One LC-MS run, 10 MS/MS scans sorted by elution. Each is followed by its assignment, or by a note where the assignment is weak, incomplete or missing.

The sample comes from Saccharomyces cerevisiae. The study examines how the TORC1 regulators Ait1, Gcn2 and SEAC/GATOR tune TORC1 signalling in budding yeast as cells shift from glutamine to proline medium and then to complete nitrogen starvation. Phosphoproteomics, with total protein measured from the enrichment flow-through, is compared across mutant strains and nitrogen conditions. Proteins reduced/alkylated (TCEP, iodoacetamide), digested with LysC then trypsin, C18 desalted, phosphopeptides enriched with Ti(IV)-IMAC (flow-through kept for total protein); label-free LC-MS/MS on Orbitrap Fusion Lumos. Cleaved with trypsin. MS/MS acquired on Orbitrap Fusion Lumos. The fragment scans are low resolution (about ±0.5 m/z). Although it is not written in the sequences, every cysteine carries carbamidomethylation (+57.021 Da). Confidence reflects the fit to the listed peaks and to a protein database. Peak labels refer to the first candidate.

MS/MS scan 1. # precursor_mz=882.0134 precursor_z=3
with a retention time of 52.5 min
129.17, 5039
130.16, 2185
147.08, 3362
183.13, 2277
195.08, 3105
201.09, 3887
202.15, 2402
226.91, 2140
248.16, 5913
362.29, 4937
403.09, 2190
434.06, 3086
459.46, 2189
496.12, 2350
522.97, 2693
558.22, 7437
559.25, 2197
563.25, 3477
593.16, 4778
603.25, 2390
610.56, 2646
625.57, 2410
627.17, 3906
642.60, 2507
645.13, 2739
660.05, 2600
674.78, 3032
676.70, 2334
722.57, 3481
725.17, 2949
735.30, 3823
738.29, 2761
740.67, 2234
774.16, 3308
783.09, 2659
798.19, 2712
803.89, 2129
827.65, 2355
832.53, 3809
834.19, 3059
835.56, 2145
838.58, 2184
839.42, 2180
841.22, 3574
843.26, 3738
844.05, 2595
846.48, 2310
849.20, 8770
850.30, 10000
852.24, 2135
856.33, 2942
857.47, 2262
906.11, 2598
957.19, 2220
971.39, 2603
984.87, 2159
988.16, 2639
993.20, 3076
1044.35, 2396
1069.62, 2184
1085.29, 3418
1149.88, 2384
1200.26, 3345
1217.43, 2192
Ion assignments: y1 (147.08), y2 (248.16), y4 (434.06), y5 (563.25), y7 (735.30), y8 (850.30), y10 (1044.35), y10(2+) (522.97), y1-H2O (129.17), b17-H3PO4(2+) (906.11), b22-H3PO4(2+) (1149.88), b23-H3PO4(2+) (1200.26), prec-H3PO4(3+) (849.20)
Call: S(ph)QSRLGSEEDEEGDGHDGDEGETK isolated at M+1, 40%; else SQSRLGS(ph)EEDEEGDGHDGDEGETK isolated at M+1, 35%; else SQS(ph)RLGSEEDEEGDGHDGDEGETK isolated at M+1, 15%
Same sequence; the site is what is uncertain.

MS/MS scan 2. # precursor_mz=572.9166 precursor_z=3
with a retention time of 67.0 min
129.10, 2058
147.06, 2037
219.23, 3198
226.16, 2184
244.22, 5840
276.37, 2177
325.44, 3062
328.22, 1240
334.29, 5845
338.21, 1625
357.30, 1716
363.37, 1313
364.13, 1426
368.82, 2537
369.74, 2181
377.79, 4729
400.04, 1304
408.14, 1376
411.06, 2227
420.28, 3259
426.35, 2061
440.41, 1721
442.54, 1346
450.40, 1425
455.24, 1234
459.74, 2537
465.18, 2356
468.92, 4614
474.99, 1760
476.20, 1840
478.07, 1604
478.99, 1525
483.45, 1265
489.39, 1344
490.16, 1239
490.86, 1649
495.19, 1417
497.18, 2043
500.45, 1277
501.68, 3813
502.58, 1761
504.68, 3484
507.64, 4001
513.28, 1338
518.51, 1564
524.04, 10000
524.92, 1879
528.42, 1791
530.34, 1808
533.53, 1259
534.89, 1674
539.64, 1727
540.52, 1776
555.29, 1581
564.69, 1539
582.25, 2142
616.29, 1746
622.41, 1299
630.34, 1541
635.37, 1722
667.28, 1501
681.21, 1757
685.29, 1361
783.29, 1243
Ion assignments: y1 (147.06), y2 (244.22), y3 (357.30), y13(3+) (501.68), b3 (328.22), b4 (465.18), b6 (667.28), b6(2+) (334.29), b7(2+) (377.79), y1-H2O (129.10), y2-H2O (226.16), y5-H3PO4 (513.28), b9-H3PO4(2+) (468.92), b10-H3PO4(2+) (504.68), y4 or b14(3+) (524.04)
Call: GRNHSDSIS(ph)ASS(ph)LPK isolated at M+1, 65%; else GRNHSDSIS(ph)AS(ph)SLPK isolated at M+1, 15%; else GRNHSDS(ph)ISASS(ph)LPK isolated at M+1, 10%; else GRNHSDSISAS(ph)S(ph)LPK isolated at M+1, 5%
Same sequence; the site is what is uncertain.

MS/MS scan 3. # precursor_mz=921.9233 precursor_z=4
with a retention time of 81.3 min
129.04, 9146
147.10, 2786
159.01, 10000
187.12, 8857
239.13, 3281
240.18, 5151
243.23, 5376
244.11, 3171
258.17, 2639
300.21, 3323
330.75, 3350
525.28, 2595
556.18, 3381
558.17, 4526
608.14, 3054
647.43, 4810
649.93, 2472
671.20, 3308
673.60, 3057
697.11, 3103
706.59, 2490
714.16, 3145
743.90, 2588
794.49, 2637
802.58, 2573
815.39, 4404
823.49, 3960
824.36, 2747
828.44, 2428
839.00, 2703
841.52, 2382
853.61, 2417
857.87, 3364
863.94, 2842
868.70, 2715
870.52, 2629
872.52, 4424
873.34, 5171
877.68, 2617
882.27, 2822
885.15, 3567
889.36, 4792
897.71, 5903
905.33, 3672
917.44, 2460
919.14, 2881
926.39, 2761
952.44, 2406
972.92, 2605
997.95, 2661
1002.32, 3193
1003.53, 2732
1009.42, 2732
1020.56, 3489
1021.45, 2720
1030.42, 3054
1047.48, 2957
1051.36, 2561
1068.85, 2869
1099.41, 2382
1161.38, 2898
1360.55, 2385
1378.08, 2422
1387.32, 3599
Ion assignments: y1 (147.10), y5 (647.43), y7 (905.33), y8 (1020.56), y23(2+) (1387.32), b2 (187.12), b3 (300.21), b5 (558.17), b15(2+) (857.87), b20(2+) (1161.38), y1-H2O (129.04), y2-H2O (258.17), y23-H2O(2+) (1378.08), a2 (159.01), prec-H2O(4+) (917.44), y8 iso1 (1021.45)
Call: SVLEEQKPSMELINDKSS(ph)PENNNDEETNREK isolated at M+1, 60%; else SVLEEQKPSMELINDKS(ph)SPENNNDEETNREK isolated at M+1, 15%; else SVLEEQKPS(ph)MELINDKSSPENNNDEETNREK isolated at M+1, 10%
Same sequence; the site is what is uncertain.

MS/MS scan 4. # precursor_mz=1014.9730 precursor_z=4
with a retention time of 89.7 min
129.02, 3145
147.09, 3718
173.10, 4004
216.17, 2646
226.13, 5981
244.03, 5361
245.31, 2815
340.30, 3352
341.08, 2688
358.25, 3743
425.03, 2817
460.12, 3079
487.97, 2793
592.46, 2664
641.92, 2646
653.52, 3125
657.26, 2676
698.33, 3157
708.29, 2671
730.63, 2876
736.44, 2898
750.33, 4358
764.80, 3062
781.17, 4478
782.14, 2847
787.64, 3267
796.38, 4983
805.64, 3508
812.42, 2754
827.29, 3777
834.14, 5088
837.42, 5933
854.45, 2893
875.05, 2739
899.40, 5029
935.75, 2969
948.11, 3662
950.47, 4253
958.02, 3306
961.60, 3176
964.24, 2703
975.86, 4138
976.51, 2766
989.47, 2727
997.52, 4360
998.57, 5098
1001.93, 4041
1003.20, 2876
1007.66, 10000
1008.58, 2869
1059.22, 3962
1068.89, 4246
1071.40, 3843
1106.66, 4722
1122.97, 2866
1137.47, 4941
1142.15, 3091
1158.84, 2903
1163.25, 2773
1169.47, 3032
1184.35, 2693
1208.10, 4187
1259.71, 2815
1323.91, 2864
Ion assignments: y1 (147.09), y7 (750.33), y8 (837.42), y9 (950.47), y10 (1007.66), y11 (1106.66), y20(3+) (730.63), y22(3+) (796.38), y23(2+) (1259.71), y26(3+) (976.51), y31(3+) (1142.15), b2 (244.03), b3 (358.25), b20(2+) (1163.25), y1-H2O (129.02), y10-H2O (989.47), a2 (216.17), b23-H3PO4(3+) or b15-H2O(2+) (875.05), y10 iso1 (1008.58)
Call: ENNFQDGEVPHRDMPTESNKS(ph)INETVGLSSTTNTVK isolated at M+1, 40%; else ENNFQDGEVPHRDMPTES(ph)NKSINETVGLSSTTNTVK isolated at M+1, 40%; else ENNFQDGEVPHRDMPT(ph)ESNKSINETVGLSSTTNTVK isolated at M+1, 10%; else ENNFQDGEVPHRDMPTESNKSINET(ph)VGLSSTTNTVK isolated at M+1, 10%
Same sequence; the site is what is uncertain.

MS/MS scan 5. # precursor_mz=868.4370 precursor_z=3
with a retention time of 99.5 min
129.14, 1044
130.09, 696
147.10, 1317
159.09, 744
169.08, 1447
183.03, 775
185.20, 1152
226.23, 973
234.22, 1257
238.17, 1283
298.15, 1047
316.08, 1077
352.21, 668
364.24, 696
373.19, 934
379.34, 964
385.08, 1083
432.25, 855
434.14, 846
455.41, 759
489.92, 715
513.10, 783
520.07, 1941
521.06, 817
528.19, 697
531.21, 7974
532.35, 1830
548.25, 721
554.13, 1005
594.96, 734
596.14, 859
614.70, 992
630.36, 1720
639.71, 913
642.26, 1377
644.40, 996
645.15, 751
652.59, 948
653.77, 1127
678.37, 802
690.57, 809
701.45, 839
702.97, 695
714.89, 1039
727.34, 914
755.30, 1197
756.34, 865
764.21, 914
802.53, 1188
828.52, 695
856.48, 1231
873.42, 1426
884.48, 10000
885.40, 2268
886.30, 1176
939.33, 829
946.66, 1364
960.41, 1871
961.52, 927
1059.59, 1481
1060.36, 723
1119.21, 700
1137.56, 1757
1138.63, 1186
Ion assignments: y1 (147.10), y2 (234.22), y4 (434.14), y5 (531.21), y6 (630.36), y7 (701.45), y8 (802.53), y9 (873.42), y10 (960.41), y11 (1059.59), b4 (528.19), b5 (642.26), b6 (755.30), b7 (884.48), b10-H3PO4 (1137.56), a6 (727.34), a1 or y1-H2O (129.14), y9-NH3 or a7 (856.48), y5 iso1 (532.35), b7 iso1 (885.40), y10 iso1 (961.52), b10-H3PO4 iso1 (1138.63)
Call: RNEQNLEPSS(ph)PVLVSATAVPAESK, 80%; else RNEQNLEPS(ph)SPVLVSATAVPAESK, 20%
Same sequence; the site is what is uncertain.

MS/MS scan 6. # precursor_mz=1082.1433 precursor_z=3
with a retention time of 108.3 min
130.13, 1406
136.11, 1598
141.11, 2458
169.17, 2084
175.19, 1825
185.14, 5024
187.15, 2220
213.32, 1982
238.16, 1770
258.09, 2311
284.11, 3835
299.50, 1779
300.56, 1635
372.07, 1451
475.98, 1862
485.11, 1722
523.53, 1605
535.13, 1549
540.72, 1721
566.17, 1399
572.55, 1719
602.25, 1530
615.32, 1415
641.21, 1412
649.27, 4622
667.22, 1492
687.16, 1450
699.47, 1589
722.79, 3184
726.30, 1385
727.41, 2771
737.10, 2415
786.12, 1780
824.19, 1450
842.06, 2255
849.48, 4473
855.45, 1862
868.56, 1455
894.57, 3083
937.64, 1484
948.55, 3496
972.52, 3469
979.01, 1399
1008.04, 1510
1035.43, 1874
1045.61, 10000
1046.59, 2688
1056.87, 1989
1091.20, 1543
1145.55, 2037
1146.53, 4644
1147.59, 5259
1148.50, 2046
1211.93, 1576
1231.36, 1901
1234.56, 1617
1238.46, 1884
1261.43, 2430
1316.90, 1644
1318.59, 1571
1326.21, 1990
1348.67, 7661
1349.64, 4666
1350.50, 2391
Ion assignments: y1 (175.19), y4(2+) (238.16), y6 (649.27), y8 (849.48), y9 (948.55), y10 (1045.61), y10(2+) (523.53), y11 (1146.53), y12 (1261.43), y13 (1348.67), y26(3+) (979.01), b2 (213.32), b19-H2O(2+) (1091.20), a2 (185.14), Y immonium (136.11), y10 iso1 (1046.59), y13 iso1 (1349.64)
Call: LVPADSDEEEYETS(ph)HISDTPVSLSSANDR isolated at M+1, 35%; else LVPADSDEEEY(ph)ETSHISDTPVSLSSANDR isolated at M+1, 20%; else LVPADSDEEEYET(ph)SHISDTPVSLSSANDR isolated at M+1, 20%; else LVPADS(ph)DEEEYETSHISDTPVSLSSANDR isolated at M+1, 15%
Same sequence; the site is what is uncertain.

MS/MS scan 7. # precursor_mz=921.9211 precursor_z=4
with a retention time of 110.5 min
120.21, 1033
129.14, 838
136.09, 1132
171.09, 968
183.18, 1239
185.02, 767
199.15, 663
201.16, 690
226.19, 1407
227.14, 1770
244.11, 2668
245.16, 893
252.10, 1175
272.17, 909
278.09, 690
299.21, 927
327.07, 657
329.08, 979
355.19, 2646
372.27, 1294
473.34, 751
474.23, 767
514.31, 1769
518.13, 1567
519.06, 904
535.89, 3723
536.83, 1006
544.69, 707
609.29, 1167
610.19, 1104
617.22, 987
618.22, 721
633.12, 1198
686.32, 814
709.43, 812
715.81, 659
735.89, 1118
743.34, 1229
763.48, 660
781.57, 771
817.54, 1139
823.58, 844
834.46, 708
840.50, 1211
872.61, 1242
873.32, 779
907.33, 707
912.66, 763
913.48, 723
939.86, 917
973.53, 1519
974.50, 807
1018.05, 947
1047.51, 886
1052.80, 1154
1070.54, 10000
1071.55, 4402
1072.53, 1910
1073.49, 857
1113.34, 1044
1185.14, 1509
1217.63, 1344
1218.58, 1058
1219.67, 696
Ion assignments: y2 (272.17), y4 (514.31), y6 (743.34), y8 (973.53), y9 (1070.54), y9(2+) (535.89), y10 (1217.63), y10(2+) (609.29), y12(2+) (709.43), y14(2+) (840.50), b2 (244.11), b15(2+) (834.46), b2-H2O (226.19), b2-NH3 (227.14), b3-NH3 (355.19), b4-NH3 (518.13), b7-H2O (907.33), b22-H3PO4(2+) (1185.14), b3 or y6(2+) (372.27), F immonium (120.21), Y immonium (136.09), y8 iso1 (974.50), y9 iso1 (1071.55), y10 iso1 (1218.58)
Call: QDQYYNLNSKTSGAPIGS(ph)FDEAFPTENDNKPR isolated at M+1, 40%; else QDQYYNLNSKTS(ph)GAPIGSFDEAFPTENDNKPR isolated at M+1, 15%; else QDQYYNLNS(ph)KTSGAPIGSFDEAFPTENDNKPR isolated at M+1, 15%; else QDQYYNLNSKT(ph)SGAPIGSFDEAFPTENDNKPR isolated at M+1, 10%
Same sequence; the site is what is uncertain.

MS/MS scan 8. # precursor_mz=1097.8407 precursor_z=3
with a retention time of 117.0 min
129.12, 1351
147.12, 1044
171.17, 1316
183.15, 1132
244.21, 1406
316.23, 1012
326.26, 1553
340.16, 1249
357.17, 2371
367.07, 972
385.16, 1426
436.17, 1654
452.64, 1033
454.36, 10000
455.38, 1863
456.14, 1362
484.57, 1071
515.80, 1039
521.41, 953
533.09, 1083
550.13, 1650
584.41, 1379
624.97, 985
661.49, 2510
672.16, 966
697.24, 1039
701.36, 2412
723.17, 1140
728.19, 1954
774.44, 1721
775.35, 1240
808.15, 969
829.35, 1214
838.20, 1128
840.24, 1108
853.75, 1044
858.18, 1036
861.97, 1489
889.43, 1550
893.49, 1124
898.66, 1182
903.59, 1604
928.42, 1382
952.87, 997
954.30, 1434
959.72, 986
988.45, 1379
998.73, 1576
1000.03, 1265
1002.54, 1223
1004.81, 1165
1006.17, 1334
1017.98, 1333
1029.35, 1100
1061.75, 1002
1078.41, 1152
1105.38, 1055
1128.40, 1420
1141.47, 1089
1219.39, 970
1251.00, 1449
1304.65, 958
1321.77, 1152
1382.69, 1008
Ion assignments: y1 (147.12), y4 (454.36), b3 (385.16), b5 (661.49), b6 (774.44), b7 (903.59), b16(2+) (1004.81), y1-H2O (129.12), y3 or a3 (357.17), y4 iso1 (455.38)
Call: LRDLYLEQTES(ph)DSDFDEGSQANGSVPPLK isolated at M+1, 30%; else LRDLYLEQTESDSDFDEGS(ph)QANGSVPPLK isolated at M+1, 20%; else LRDLYLEQT(ph)ESDSDFDEGSQANGSVPPLK isolated at M+1, 15%; else LRDLYLEQTESDSDFDEGSQANGS(ph)VPPLK isolated at M+1, 10%
Same sequence; the site is what is uncertain.

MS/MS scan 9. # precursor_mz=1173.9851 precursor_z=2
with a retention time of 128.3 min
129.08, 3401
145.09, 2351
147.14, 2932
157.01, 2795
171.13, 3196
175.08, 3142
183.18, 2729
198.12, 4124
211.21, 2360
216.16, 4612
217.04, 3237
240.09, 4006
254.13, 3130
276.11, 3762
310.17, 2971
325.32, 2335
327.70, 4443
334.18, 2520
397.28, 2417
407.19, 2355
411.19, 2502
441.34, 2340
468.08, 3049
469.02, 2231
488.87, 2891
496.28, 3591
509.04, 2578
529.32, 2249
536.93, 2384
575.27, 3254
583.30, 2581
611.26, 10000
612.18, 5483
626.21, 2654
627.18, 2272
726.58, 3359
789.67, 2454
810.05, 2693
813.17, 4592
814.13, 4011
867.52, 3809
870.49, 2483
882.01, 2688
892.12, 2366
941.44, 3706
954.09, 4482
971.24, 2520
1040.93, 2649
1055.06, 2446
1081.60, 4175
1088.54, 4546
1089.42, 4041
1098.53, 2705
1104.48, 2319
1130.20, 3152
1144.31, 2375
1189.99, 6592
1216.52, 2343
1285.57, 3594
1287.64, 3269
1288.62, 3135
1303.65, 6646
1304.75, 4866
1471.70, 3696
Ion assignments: y1 (175.08), y2 (276.11), y3 (407.19), y5 (611.26), y6 (726.58), y7 (813.17), y8 (941.44), y9 (1088.54), y10 (1216.52), y11 (1303.65), b2 (145.09), b3 (216.16), y1-H2O (157.01), b3-H2O (198.12), b6-H3PO4 (529.32), y11 iso1 (1304.75)
Call: GSAFS(ph)PDDSVSQFQSDGFMTR isolated at M+1, 75%; else GSAFSPDDS(ph)VSQFQSDGFMTR isolated at M+1, 20%
Same sequence; the site is what is uncertain.

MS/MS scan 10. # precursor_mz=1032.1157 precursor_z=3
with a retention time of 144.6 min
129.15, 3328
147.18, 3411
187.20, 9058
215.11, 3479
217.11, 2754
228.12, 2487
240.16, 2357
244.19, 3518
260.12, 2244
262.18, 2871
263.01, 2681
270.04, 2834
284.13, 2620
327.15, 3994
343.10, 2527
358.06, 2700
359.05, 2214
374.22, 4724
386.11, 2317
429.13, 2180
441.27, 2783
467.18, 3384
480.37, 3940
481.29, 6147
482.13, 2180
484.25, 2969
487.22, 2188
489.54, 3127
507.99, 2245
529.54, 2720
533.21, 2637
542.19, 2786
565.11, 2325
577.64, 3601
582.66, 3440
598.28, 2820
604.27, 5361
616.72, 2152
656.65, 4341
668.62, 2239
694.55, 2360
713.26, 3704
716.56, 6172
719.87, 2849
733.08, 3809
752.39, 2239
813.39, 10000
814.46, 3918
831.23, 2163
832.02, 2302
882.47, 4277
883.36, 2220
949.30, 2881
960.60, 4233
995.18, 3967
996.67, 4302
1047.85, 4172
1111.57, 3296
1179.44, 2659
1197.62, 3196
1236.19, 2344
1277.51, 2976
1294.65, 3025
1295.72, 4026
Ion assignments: y1 (147.18), y2 (260.12), y3 (374.22), y4 (487.22), y4(2+) (244.19), y6 (716.56), y7 (813.39), y11 (1295.72), b2 (215.11), b6 (533.21), b7 (604.27), y1-H2O (129.15), y8-H3PO4 (882.47), y11-H2O (1277.51), a2 (187.20), y11-H3PO4 or b23-H3PO4(2+) (1197.62), y7 iso1 (814.46), y8-H3PO4 iso1 (883.36)
Call: DVM(ox)GGGASNFNNMMLENSDLS(ph)PNDLNLK isolated at M+1, 90%
Elemental formula: C123H198N35O50PS3
Residues whose order the peaks leave open: D1-V2, M3-G6, S8-N17, S18-S21, N23-D24